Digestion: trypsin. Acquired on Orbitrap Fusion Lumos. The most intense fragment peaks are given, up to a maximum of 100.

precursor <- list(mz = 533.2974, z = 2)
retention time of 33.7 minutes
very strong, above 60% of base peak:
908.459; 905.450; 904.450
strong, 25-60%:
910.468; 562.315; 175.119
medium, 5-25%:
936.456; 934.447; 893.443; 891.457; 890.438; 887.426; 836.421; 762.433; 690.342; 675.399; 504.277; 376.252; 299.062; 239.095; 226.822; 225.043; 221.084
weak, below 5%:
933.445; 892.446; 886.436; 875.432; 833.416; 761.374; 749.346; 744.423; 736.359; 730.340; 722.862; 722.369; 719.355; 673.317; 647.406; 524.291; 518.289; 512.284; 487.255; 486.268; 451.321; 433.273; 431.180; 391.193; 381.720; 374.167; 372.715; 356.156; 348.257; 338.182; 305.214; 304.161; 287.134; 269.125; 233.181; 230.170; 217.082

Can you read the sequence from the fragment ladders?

The neutral mass calculated from the precursor m/z 533.2974 and charge 2+ is 1064.580 Da.

Here is the y series, read from the C-terminus and starting from water plus a proton (19.018):
y1 175.119: +156.101 = R
y2 304.161: +129.042 = E
y3 391.193: +87.032 = S
y4 504.277: +113.084 = L/I
y? 690.342: +186.065 = a gap consistent with W, or A + D, or E + G
Whole peptide (MH+) minus the last y ion: 375.25 = A with the terminal +304.21

b series, read from the N-terminus, starting from a proton (1.007):
b1 376.252: +375.245 = A with the terminal +304.21
b2 433.273: +57.021 = G
b3 562.315: +129.042 = E
b4 675.399: +113.084 = L/I
b5 762.433: +87.034 = S
From: last b ion; to: whole peptide (MH+ - H2O); difference: 285.14 = a gap consistent with E + R, or V + W

We match the spectrum to [+304.2071]-AGELSER, calculated mass 1064.579 Da. Caveat: nothing in these steps tells L from I.

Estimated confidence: confident
Annotation: y1+ (175.12), y2+ (304.16), y3+ (391.19), y4+ (504.28), y6+ (690.34), b1+ (376.25), b2+ (433.27), b3+ (562.32), b4+ (675.40), b5+ (762.43), y2-NH3+ (287.13), y3-NH3+ (374.17), y4-H2O+ (486.27), y4-NH3+ (487.26), y6-NH3+ (673.32), b5-H2O+ (744.42), a1+ (348.26), a4+ (647.41), parent-H2O++ (524.29), whole tag (305.21)